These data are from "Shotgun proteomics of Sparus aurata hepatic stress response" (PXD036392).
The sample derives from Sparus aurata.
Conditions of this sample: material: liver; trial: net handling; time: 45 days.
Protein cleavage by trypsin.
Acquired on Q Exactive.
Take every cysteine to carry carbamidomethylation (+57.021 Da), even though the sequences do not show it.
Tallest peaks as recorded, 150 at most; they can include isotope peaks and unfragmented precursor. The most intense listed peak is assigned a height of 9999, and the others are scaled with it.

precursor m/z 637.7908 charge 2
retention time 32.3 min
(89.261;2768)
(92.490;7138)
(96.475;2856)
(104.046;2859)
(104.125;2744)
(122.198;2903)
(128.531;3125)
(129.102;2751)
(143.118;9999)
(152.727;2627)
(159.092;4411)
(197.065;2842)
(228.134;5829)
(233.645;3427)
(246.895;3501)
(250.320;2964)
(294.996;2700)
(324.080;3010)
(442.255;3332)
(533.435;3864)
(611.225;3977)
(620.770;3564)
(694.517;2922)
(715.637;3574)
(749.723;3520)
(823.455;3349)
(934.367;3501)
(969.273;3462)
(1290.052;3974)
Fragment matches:
| m/z | ion |
|---|---|
| 129.102 | y1-H2O |
| 143.118 | a2 |
| 159.092 | immonium W |
| 228.134 | b3 |
| 611.225 | y5 |
| 934.367 | y7 |
Peptide call: AVGIWHCGSCK
ID confidence: high
Modifications: only the fixed ones
Theoretical neutral mass: 1273.5696 Da
Mass error: -2.0 ppm
Neutral mass: 1273.567 Da
Residues the ladder does not order: A1-G3, W5-H6, C7-K11